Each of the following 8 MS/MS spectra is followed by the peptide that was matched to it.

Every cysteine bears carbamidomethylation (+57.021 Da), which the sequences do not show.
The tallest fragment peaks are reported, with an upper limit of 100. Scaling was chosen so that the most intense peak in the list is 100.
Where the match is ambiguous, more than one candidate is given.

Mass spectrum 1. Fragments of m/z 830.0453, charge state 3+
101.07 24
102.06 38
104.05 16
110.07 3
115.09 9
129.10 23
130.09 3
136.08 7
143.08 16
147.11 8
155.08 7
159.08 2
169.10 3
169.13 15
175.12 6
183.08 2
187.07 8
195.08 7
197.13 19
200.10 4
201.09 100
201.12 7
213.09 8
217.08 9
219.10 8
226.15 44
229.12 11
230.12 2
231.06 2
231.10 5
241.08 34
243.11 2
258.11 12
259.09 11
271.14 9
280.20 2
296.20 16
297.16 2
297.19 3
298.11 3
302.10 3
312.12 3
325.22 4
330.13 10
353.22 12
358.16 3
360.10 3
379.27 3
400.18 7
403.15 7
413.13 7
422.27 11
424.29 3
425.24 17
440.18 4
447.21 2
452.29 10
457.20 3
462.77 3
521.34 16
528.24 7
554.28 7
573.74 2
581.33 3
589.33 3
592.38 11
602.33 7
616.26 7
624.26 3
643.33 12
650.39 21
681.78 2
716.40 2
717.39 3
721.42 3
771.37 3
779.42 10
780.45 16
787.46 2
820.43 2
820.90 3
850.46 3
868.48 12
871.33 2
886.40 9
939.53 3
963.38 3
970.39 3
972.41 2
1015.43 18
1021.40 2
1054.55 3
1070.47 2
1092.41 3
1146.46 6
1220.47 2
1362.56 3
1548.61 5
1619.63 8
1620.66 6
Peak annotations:
101.07: imm(Q)
102.06: imm(E)
104.05: imm(M)
115.09: a2
143.08: b2
201.09: y2-18
219.10: y2
258.11: internal-EGA
271.14: b3
296.20: internal-PVV
297.19: internal-APK
302.10: internal-DAD
325.22: internal-KPV
330.13: y3-18
358.16: internal-VEE
360.10: internal-DDE
400.18: b4
403.15: internal-TDAD
422.27: internal-PKPV
424.29: internal-KPVV
425.24: internal-PVVE
440.18: b5-17
447.21: y4
457.20: b5
521.34: internal-PKPVV
528.24: b6
554.28: y11-18^2
573.74: b11^2
624.26: b12^2
643.33: y6
650.39: internal-PKPVVE
681.78: b13^2
771.37: b8
850.46: y8-18
868.48: y8
886.40: b9
939.53: y9
1015.43: b10
1054.55: y10
1146.46: b11
1362.56: b13
1548.61: b15
1619.63: b16
Hits:
1. AAQEGAKDDEMTDADAPKPVVEEA at M+1: 0.99
Modifications: none | Protein's organism: Neurospora crassa | Precursor neutral mass: 2487.114 Da (M+1 peak) | Order not shown by the fragments: K7-D8, P17-K18, P19-V20, V21-E22, E23-A24

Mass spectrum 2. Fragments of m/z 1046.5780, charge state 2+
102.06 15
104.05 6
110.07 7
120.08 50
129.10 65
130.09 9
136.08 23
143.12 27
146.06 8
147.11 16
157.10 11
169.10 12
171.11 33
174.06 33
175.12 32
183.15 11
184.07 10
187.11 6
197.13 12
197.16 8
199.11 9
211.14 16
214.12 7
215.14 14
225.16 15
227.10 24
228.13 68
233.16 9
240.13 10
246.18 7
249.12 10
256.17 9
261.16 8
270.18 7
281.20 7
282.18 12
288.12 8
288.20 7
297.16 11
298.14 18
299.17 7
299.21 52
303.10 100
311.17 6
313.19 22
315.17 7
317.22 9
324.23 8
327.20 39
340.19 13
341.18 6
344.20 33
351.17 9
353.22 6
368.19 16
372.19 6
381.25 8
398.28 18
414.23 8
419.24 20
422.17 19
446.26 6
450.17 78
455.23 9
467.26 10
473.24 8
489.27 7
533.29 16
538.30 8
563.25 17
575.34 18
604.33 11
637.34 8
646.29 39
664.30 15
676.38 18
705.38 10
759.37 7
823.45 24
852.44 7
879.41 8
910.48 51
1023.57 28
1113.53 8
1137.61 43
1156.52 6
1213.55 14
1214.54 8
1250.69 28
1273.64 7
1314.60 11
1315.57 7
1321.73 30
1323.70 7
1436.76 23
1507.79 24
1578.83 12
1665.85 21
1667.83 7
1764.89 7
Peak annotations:
104.05: imm(M)
120.08: imm(F)
143.12: a2
171.11: b2
175.12: y1
228.13: b3
256.17: internal-GVV
270.18: internal-IGV
288.20: y2
297.16: internal-NLS-18
299.17: internal-ALN
299.21: a4
315.17: internal-NLS
327.20: b4
419.24: y3
575.34: y5
676.38: y6
823.45: y7
910.48: y8
1023.57: y9
1137.61: y10
1250.69: y11
1321.73: y12
1436.76: y13
1507.79: y14
1578.83: y15
1665.85: y16
Hits:
1. GIGVVSAADALNLSFTGVMLR at M+1: 0.99
Modifications: none | Protein's organism: Neurospora crassa | Precursor neutral mass: 2091.141 Da (M+1 peak) | Order not shown by the fragments: G1-I2, G17-V18

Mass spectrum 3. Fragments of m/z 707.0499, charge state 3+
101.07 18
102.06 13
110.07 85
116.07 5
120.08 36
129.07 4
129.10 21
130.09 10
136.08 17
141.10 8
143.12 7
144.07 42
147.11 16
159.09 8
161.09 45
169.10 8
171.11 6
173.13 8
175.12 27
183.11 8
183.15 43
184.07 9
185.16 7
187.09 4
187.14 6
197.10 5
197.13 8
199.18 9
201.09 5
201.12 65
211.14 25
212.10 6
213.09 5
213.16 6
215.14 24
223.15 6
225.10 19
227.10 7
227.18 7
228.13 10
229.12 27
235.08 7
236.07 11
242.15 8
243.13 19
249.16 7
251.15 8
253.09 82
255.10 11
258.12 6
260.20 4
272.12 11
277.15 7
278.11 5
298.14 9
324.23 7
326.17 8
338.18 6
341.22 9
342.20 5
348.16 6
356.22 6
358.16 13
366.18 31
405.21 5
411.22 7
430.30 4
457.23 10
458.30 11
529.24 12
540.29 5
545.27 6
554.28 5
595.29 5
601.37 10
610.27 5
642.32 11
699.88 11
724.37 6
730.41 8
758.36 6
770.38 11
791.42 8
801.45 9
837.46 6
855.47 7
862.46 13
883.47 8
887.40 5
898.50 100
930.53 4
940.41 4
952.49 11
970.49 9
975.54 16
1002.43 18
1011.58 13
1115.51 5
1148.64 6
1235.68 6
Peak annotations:
101.07: imm(Q)
102.06: imm(E)
110.07: imm(H)
136.08: imm(Y)
175.12: y1
225.10: a2
235.08: b2-18
253.09: b2
298.14: internal-PAE
338.18: a3
348.16: b3-18
356.22: internal-EIL
366.18: b3
405.21: internal-YLQ
411.22: internal-LPAE
529.24: b4
545.27: b9-18^2
554.28: b9^2
601.37: y5
642.32: b5
730.41: y6
770.38: b6
801.45: y7
855.47: a7
883.47: b7
898.50: y8
952.49: b8-18
970.49: b8
1011.58: y9
1148.64: y10
1235.68: y11
Hits:
1. DHIYLQLSHLPAEILAER at M+1: 0.99
Modifications: none | Protein's organism: Neurospora crassa | Precursor neutral mass: 2118.128 Da (M+1 peak) | Order not shown by the fragments: D1-H2, I14-E17

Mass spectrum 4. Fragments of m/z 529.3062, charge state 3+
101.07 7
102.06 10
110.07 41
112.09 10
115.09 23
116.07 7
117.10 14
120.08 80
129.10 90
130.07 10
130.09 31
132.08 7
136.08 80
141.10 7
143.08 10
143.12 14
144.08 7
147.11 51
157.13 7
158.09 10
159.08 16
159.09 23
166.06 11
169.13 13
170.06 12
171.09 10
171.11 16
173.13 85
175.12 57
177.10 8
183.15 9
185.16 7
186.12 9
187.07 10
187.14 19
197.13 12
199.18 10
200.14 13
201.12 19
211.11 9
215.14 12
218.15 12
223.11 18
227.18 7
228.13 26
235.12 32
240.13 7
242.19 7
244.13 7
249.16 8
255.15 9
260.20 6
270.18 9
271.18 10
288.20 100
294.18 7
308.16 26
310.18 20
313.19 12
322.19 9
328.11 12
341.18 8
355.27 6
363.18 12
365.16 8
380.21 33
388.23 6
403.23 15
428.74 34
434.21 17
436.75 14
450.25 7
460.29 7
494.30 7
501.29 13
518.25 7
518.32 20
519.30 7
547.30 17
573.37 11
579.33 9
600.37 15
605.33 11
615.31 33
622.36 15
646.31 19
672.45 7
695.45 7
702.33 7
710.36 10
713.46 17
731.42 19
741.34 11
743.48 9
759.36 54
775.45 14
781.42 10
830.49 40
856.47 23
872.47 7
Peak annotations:
112.09: imm(R-17)
158.09: y1-17
169.13: b3-18^2
175.12: y1
242.19: b2
271.18: y2-17
288.20: y2
308.16: y5^2
328.11: internal-PDD
355.27: b3
403.23: y3
518.25: y4
600.37: b6
615.31: y5
695.45: b7-18
713.46: b7
741.34: y7-18
759.36: y7
Hits:
1. IKLTGSLIGSPDDIR at M+1: 0.99
Modifications: none | Protein's organism: Neurospora crassa | Precursor neutral mass: 1584.897 Da (M+1 peak) | Order not shown by the fragments: I1-K2, T4-S6, G9-S10

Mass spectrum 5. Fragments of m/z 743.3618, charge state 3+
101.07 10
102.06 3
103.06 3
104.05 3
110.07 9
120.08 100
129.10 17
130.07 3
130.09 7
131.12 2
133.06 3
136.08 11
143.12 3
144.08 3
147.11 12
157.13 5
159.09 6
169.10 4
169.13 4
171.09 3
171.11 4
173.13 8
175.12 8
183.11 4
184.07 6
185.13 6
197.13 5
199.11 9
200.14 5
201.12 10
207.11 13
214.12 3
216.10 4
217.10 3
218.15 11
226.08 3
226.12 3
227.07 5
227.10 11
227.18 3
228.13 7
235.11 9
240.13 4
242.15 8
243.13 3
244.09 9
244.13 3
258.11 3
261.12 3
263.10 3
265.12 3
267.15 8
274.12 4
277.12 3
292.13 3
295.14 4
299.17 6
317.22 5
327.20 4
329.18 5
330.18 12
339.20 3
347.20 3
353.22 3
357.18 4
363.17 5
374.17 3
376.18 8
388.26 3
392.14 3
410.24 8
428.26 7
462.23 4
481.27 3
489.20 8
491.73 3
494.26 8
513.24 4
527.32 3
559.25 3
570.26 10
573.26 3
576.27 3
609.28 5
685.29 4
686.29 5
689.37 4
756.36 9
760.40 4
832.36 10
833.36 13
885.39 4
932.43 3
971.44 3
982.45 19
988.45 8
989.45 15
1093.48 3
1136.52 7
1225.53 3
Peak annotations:
101.07: imm(Q)
102.06: imm(E)
120.08: imm(F)
129.10: y1-18
130.09: y1-17
147.11: y1
200.14: y2-18
201.12: y2-17
207.11: a2
216.10: internal-SGA
217.10: b2-18
218.15: y2
228.13: internal-GAV
235.11: b2
274.12: b3-18
292.13: b3
299.17: internal-NLA
327.20: internal-VNL
329.18: y3-18
347.20: y3
357.18: internal-LQD
363.17: b4
374.17: internal-PEF
392.14: internal-EFD
462.23: b5
489.20: internal-PEFD
491.73: y8^2
494.26: y4
559.25: b6-17
576.27: b6
609.28: y5
689.37: b7
756.36: y6
760.40: b8
885.39: y7
982.45: y8
1093.48: y9-17
1225.53: y10
Hits:
1. FSGAVNLALQDQPEFDFEAK at M+2: 0.90
2. FSGAVNLALQ[+0.9840]DQPEFDFEAK at M+1: 0.05
Modifications: none | Protein's organism: Neurospora crassa | Precursor neutral mass: 2227.064 Da (M+2 peak) | Order not shown by the fragments: F1-S2, L9-Q10, D11-Q12

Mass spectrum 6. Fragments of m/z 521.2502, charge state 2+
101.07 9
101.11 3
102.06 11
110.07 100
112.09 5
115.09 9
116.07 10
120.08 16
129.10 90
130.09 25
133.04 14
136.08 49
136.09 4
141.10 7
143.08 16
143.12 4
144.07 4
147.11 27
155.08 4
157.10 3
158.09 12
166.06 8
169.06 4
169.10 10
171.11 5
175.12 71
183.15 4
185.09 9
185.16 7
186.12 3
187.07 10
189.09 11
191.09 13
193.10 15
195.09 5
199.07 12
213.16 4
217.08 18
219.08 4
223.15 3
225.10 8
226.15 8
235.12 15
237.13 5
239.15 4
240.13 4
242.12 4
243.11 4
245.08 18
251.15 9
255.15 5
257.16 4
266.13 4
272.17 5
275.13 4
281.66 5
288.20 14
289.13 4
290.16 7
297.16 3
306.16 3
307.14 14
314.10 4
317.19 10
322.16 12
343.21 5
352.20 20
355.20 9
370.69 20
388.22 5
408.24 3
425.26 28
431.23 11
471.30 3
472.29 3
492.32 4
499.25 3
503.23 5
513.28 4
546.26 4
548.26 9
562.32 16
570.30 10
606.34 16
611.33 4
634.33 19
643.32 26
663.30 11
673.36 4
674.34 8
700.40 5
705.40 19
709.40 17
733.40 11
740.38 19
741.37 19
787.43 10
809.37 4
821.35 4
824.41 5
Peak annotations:
110.07: imm(H)
112.09: imm(R-17)
120.08: imm(F)
158.09: y1-17
175.12: y1
189.09: a2
199.07: b2-18
217.08: b2
281.66: y4^2
288.20: y2
314.10: b3-18
355.20: y5^2
408.24: y3-17
425.26: y3
562.32: y4
709.40: y5
Hits:
1. DTDFHHLR at M+1: 0.99
Modifications: none | Protein's organism: Neurospora crassa | Precursor neutral mass: 1040.486 Da (M+1 peak) | Order not shown by the fragments: D1-T2

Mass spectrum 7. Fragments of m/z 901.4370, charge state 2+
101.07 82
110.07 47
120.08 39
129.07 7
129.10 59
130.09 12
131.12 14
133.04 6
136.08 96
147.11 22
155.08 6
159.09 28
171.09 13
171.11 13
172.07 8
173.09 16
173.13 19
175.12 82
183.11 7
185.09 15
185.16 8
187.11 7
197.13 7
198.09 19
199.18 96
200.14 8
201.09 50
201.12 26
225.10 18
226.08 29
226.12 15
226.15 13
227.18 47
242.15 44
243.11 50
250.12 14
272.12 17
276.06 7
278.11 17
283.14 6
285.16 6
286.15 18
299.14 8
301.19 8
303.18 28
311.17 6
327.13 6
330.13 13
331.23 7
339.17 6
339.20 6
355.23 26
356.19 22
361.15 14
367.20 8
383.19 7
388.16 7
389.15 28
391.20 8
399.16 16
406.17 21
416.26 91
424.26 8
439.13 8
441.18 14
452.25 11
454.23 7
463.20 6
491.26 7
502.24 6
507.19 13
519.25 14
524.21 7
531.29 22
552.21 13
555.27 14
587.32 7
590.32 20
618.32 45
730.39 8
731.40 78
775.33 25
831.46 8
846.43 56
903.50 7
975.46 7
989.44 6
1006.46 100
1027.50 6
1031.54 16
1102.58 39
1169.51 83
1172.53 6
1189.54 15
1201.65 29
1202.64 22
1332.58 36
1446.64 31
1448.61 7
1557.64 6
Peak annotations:
101.07: imm(Q)
133.04: imm(C(cam))
136.08: imm(Y)
173.13: internal-LS-28
175.12: y1
183.11: internal-LS-18
199.18: a2
201.12: internal-LS
227.18: b2
242.15: internal-LQ
243.11: internal-QN
250.12: internal-NY-28
276.06: internal-CD
278.11: internal-NY
286.15: y2-17
299.14: internal-YY-28
303.18: y2
327.13: internal-YY
355.23: b3
356.19: internal-LQN
389.15: internal-CDL
406.17: internal-QNY
416.26: y3
439.13: internal-YCD
441.18: internal-NYY
452.25: b4-17
519.25: internal-LQNY
531.29: y4
552.21: internal-YCDL
618.32: y5
731.40: y6
846.43: y7
989.44: y8-17
1006.46: y8
1169.51: y9
1332.58: y10
1446.64: y11
Hits:
1. ILQNYYCDLSDLQR at M+1: 0.99
Modifications: only the fixed ones | Protein's organism: Neurospora crassa | Precursor neutral mass: 1800.859 Da (M+1 peak) | Order not shown by the fragments: none

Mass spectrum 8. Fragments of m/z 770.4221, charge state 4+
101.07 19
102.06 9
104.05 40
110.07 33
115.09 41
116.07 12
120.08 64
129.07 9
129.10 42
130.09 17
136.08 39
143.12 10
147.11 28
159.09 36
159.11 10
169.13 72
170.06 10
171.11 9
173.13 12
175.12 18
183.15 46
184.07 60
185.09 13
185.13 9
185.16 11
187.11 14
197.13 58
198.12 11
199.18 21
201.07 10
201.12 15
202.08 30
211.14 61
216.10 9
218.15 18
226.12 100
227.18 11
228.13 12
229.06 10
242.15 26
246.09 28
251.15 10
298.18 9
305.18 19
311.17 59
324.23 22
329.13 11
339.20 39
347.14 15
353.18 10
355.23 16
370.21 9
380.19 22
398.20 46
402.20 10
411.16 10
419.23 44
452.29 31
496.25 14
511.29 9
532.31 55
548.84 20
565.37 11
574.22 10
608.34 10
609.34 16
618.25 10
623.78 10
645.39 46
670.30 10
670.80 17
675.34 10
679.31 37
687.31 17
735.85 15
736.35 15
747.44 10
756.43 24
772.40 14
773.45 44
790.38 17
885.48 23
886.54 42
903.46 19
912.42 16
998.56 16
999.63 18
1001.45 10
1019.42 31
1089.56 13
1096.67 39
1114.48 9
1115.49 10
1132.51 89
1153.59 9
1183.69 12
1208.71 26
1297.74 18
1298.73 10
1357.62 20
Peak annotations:
101.07: imm(Q)
104.05: imm(M)
110.07: imm(H)
129.10: y1-18
130.09: y1-17
136.08: imm(Y)
147.11: y1
201.12: y2-17
218.15: y2
229.06: b2-17
246.09: b2
298.18: internal-SPL
305.18: y3
311.17: internal-PVN
324.23: internal-IIP
329.13: b3-18
339.20: internal-LPQ
347.14: b3
355.23: internal-QII
398.20: internal-PVNS
402.20: y4-17
411.16: internal-SHAD
419.23: y4
452.29: internal-LPQI
532.31: y5
548.84: y10^2
565.37: internal-PLLQL
608.34: internal-PVNSPL
609.34: internal-PVNSPL isotope
645.39: y6
670.30: b12-18^2
670.80: b12-17^2
679.31: b12^2
735.85: b13^2
736.35: b13^2 isotope
747.44: y14^2
756.43: y7-17
773.45: y7
886.54: y8
999.63: y9
1019.42: b9
1096.67: y10
1114.48: b10-18
1115.49: b10-17
1132.51: b10
1183.69: y11
1297.74: y12
1357.62: b12
Hits:
1. MNTVYSHADLPQIIPVNSPLLQLINSAK at M+2: 0.99
Modifications: none | Protein's organism: Neurospora crassa | Precursor neutral mass: 3077.659 Da (M+2 peak) | Order not shown by the fragments: M1-N2, V4-D9, P11-Q12, P15-V16

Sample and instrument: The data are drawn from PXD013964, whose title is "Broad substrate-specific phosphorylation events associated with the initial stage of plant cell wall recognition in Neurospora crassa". The sample is from Neurospora crassa. Experimental condition: strain: FGSC 2489; genotype: wild type; medium: Vogel's salts, pre-grown on 2% sucrose; treatment: glucomannodextrins; dose: 2 mM; time: 2 minute. The proteins were cleaved with trypsin. Spectra were acquired on Q Exactive.